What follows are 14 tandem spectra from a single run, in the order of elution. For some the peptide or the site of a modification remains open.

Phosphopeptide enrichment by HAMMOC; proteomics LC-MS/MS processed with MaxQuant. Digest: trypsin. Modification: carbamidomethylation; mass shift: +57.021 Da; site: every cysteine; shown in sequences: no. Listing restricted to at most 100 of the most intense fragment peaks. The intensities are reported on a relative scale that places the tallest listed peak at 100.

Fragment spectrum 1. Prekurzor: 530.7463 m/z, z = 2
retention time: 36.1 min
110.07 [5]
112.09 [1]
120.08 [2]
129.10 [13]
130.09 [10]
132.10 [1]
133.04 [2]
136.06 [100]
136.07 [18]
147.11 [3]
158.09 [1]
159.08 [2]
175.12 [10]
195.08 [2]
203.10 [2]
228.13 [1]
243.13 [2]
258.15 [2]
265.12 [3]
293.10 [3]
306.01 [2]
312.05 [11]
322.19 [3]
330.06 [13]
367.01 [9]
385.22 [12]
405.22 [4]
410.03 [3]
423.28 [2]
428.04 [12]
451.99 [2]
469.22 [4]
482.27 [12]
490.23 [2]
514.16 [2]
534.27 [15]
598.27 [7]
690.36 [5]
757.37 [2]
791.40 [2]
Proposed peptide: no peptide assigned

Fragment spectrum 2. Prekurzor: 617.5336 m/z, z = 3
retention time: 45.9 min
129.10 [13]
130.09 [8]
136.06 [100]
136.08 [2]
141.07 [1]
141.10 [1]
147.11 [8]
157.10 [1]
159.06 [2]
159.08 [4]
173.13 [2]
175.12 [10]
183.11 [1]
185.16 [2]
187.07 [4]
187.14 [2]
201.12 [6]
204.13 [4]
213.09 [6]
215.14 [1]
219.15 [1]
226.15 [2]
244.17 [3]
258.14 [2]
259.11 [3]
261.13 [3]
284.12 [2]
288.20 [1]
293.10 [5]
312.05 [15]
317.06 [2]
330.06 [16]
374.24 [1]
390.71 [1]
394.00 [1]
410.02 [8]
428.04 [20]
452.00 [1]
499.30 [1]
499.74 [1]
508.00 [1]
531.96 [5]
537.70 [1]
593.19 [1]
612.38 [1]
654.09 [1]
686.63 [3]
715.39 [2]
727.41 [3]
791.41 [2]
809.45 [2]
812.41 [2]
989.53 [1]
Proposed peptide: not identified

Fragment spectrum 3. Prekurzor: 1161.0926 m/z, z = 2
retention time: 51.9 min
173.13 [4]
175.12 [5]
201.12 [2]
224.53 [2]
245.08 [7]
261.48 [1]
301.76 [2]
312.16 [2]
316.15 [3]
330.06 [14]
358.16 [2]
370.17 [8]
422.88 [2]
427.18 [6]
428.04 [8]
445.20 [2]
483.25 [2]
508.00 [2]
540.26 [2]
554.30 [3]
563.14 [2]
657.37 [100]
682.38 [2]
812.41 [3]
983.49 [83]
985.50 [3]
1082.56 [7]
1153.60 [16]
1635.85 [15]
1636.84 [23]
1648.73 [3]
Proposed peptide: SLDELQPGSQIAVPNDPTNLGR
Confidence in the match: fairly high, 90%
Peak annotations: 173.13: a2; 175.12: y1; 201.12: b2; 245.08: DE internal; 316.15: b3; 358.16: LDE internal; 370.17: QPGS internal; 427.18: b4-H2O; 445.20: b4; 483.25: PGSQI internal; 540.26: b5-H2O; 554.30: PGSQIA internal; 657.37: y6; 983.49: y9; 1082.56: y10; 1153.60: y11; 1635.85: y16

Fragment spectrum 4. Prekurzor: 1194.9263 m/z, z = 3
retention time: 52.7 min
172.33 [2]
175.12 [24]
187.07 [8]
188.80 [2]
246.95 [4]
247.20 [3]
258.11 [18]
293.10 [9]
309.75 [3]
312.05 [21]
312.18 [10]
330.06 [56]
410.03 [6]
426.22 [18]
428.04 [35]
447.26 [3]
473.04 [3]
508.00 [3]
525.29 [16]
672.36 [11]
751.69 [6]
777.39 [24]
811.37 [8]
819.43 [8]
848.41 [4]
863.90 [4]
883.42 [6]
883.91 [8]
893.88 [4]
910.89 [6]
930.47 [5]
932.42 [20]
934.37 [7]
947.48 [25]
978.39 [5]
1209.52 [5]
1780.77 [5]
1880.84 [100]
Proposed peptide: unknown

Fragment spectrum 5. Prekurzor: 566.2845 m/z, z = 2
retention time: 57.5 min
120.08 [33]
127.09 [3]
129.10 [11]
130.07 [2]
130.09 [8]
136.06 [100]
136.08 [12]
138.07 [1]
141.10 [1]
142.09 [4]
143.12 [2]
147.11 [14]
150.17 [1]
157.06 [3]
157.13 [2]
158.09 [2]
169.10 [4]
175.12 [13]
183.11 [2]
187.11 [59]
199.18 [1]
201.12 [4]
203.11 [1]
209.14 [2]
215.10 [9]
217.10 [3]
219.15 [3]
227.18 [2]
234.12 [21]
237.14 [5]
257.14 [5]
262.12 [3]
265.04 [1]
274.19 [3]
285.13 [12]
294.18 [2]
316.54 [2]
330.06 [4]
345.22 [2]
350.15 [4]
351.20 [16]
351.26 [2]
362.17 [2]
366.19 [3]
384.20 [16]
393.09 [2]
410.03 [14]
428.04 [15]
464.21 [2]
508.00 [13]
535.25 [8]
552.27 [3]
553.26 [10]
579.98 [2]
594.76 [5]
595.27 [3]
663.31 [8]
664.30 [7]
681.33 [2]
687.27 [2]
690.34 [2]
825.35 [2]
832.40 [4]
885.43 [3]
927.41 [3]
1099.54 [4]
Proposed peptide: none found

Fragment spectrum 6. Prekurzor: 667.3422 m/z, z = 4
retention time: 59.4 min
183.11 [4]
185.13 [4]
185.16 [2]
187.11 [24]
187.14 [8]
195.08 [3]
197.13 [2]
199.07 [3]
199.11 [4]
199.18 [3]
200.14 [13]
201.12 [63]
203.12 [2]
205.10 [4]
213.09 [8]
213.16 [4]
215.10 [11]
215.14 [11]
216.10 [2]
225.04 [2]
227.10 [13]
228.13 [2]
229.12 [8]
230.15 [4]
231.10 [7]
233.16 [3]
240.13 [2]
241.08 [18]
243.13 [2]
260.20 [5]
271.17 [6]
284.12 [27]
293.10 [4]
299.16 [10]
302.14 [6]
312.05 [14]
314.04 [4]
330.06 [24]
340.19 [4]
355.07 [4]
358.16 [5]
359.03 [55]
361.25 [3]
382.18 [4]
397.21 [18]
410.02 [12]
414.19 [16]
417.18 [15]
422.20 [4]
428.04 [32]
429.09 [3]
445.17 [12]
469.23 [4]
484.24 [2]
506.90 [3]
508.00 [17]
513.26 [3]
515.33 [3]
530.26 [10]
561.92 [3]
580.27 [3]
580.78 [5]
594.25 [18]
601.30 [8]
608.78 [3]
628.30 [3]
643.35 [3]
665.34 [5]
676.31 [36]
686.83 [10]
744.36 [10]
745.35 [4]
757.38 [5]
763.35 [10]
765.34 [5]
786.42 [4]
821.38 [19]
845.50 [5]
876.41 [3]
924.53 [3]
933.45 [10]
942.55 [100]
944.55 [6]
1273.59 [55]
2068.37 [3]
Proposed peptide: EEGFIEDFKVEGDTKPELELTLK
Confidence in the match: low, 60%
Not ruled out: something unlisted - low, 40%
Peak annotations: 231.10: a2; 241.08: b2-H2O; 260.20: y2; 361.25: y3; 445.17: b4-H2O; 845.50: y7; 924.53: y8-H2O; 942.55: y8

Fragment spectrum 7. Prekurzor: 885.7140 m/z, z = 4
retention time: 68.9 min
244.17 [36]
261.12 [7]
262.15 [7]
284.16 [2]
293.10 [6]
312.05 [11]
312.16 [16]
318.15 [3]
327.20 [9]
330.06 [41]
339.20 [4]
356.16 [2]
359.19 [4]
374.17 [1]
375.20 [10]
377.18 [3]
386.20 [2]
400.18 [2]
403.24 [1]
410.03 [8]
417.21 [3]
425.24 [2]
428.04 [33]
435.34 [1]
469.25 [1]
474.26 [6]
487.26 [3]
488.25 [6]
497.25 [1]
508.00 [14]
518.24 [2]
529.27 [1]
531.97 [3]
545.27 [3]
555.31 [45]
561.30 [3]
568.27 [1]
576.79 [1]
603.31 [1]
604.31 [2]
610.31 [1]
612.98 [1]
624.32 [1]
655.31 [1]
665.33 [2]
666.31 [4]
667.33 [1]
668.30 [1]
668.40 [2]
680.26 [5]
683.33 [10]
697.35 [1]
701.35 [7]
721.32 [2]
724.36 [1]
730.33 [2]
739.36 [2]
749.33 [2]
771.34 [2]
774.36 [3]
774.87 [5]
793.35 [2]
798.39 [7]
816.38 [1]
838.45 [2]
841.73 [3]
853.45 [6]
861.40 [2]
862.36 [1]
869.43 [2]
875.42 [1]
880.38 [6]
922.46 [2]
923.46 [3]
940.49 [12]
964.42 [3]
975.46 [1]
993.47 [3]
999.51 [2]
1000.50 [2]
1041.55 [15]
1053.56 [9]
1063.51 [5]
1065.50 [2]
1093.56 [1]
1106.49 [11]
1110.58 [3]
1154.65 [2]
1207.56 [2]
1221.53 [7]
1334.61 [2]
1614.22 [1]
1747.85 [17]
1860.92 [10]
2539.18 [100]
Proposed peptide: TIATENAPAAIGPYVQGVDLGSM[Oxidation]IITSGQIPVDPK
Confidence in the match: fairly high, 90%
Peak annotations: 244.17: y2; 312.16: PVD internal; 318.15: GPY internal; 339.20: QIP internal; 359.19: y3; 374.17: TSGQ internal; 386.20: SGQI internal; 400.18: QGVD internal; 417.21: GPYV internal; 425.24: IPVD internal; 488.25: PYVQ internal; 545.27: PYVQG internal; 555.31: y5; 668.40: y6; 683.33: b7-H2O; 701.35: b7; 798.39: b8; 869.43: b9; 922.46: b10-H2O; 923.46: b10-NH3; 940.49: b10; 1041.55: y10; 1053.56: b11; 1093.56: b12-NH3; 1110.58: b12; 1154.65: y11

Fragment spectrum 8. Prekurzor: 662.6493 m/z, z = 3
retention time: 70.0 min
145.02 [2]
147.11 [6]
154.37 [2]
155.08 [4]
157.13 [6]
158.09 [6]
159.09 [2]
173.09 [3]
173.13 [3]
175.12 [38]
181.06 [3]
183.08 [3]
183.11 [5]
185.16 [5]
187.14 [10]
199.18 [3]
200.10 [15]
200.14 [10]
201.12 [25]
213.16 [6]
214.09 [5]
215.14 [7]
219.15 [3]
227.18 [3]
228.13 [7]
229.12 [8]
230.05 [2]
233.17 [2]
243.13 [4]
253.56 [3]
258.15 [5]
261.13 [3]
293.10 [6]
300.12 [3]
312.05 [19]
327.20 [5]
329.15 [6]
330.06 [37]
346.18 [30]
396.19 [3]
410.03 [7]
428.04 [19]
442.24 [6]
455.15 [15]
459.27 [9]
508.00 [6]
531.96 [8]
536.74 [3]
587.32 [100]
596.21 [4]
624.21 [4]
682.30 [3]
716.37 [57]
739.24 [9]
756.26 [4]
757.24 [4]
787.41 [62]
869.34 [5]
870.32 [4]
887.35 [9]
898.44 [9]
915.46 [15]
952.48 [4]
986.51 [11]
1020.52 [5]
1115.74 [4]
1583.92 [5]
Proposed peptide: EDGNGWDLLAQAEGALGNR
Confidence in the match: high, 99%
Peak annotations: 158.09: y1-NH3; 159.09: immonium W; 175.12: y1; 199.18: LL-CO internal; 200.10: AQ internal; 201.12: DL-CO internal; 227.18: LL internal; 229.12: DL internal; 329.15: y3-NH3; 346.18: y3; 442.24: y4-NH3; 455.15: b5-H2O; 459.27: y4; 587.32: y6; 716.37: y7; 756.26: b7-H2O; 757.24: b7-NH3; 787.41: y8; 869.34: b8-H2O; 870.32: b8-NH3; 887.35: b8; 898.44: y9-NH3; 915.46: y9; 986.51: y10

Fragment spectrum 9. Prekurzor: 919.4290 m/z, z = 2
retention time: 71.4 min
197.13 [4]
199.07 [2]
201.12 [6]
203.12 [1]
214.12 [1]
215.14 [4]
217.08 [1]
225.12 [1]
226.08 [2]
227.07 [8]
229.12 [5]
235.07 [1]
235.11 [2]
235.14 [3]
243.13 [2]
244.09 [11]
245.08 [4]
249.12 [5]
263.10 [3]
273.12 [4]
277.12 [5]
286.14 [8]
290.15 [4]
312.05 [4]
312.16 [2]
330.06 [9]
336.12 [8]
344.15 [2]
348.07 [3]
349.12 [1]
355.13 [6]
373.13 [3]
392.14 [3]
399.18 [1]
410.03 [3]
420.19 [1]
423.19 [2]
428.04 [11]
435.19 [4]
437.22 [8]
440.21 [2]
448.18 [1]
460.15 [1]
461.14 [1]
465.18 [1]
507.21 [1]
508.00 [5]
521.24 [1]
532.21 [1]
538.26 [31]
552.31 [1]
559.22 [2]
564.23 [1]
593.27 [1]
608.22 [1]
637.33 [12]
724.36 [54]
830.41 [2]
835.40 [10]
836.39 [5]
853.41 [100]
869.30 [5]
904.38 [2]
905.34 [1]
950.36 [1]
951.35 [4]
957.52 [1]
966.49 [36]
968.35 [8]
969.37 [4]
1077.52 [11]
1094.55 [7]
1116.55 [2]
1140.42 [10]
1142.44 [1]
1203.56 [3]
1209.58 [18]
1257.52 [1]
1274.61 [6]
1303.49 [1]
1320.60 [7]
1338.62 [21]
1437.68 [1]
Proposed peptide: AVDFMASSQAFMEYLK
Confidence in the match: fairly high, 90%
Peak annotations: 286.14: b3; 552.31: y4; 593.27: y10-H2O 2+; 830.41: y6; 1116.55: y9; 1203.56: y10; 1274.61: y11

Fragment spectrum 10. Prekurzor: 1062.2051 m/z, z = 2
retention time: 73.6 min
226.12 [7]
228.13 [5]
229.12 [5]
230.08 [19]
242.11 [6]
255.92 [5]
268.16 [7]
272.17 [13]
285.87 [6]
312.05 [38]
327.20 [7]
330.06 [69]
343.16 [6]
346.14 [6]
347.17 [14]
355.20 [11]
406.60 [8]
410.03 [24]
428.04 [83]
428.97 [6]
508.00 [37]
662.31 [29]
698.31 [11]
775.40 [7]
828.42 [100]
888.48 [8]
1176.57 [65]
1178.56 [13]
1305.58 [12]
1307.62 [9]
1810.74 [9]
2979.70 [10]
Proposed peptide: not identified

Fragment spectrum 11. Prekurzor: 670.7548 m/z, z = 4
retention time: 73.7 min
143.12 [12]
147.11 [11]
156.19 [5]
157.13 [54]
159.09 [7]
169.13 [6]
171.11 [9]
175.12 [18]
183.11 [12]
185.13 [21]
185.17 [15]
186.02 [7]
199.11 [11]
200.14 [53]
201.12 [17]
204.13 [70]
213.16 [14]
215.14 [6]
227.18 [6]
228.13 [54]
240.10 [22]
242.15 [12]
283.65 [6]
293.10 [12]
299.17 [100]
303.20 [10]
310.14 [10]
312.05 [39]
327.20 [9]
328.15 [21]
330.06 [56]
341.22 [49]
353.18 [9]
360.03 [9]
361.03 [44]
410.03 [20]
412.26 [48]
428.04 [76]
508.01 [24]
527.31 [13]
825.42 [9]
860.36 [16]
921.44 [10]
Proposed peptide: none found

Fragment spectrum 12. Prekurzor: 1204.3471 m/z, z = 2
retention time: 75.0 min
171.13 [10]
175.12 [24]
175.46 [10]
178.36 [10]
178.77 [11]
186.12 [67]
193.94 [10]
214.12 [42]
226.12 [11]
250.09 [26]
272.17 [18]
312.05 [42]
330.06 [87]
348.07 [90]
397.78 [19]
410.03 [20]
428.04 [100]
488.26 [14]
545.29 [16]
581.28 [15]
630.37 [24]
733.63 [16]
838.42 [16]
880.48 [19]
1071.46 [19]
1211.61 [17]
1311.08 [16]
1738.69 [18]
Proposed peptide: no reliable match

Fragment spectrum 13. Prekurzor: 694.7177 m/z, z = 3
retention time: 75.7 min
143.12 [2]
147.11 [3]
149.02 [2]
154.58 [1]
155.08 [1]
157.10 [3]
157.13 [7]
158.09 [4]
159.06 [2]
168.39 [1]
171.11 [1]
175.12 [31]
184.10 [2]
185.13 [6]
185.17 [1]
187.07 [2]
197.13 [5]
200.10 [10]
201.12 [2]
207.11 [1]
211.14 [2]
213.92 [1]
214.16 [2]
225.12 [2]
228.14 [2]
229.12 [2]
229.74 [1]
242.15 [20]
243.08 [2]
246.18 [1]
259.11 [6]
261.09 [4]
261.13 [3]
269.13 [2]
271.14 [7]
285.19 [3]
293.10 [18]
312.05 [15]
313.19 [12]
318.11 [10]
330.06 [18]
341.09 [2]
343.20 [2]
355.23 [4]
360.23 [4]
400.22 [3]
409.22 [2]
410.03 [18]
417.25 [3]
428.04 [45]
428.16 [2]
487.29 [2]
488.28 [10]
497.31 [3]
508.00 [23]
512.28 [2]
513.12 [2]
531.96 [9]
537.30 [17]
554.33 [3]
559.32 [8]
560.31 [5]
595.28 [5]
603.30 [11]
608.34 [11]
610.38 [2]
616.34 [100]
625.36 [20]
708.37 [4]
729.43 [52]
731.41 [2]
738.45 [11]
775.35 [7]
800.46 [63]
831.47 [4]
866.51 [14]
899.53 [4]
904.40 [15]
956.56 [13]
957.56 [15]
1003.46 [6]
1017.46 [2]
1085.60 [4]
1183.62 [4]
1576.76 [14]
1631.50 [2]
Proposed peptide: QLIQAALQMEGVALGAALER
Confidence in the match: high, 98%
Peak annotations: 143.12: VA-CO internal; 157.10: GV internal; 157.13: AL-CO internal; 158.09: y1-NH3; 171.11: VA internal; 175.12: y1; 185.13: AL internal; 187.07: EG internal; 200.10: QA internal; 214.16: a2; 225.12: b2-NH3; 228.14: GVA internal; 242.15: b2; 243.08: ME-H2O internal; 261.09: ME internal; 271.14: QAA internal; 313.19: IQA internal; 318.11: MEG internal; 355.23: b3; 400.22: y3-NH3; 417.25: y3; 488.28: y4; 537.30: b5-NH3; 554.33: b5; 559.32: y5; 608.34: b6-NH3; 616.34: y6; 625.36: b6; 729.43: y7; 738.45: b7; 800.46: y8; 866.51: b8; 899.53: y9; 956.56: y10; 957.56: y10 isotope; 1085.60: y11; 1183.62: b11

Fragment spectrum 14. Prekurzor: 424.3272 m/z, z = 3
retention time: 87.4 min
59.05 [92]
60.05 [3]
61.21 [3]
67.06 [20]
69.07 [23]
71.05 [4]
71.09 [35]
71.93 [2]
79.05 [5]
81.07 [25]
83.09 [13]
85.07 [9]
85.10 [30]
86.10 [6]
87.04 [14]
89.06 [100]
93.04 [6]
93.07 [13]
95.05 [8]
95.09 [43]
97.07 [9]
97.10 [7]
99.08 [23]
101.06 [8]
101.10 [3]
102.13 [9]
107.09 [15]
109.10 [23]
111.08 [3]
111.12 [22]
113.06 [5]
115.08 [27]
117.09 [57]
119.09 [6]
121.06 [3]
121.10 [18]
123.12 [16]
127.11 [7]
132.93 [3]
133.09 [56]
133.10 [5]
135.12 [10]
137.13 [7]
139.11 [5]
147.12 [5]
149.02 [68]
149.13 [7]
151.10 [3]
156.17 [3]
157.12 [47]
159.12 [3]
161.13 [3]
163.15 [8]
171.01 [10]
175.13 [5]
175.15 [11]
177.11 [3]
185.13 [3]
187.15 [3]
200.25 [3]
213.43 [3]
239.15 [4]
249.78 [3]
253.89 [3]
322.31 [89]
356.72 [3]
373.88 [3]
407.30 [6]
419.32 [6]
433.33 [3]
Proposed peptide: unassigned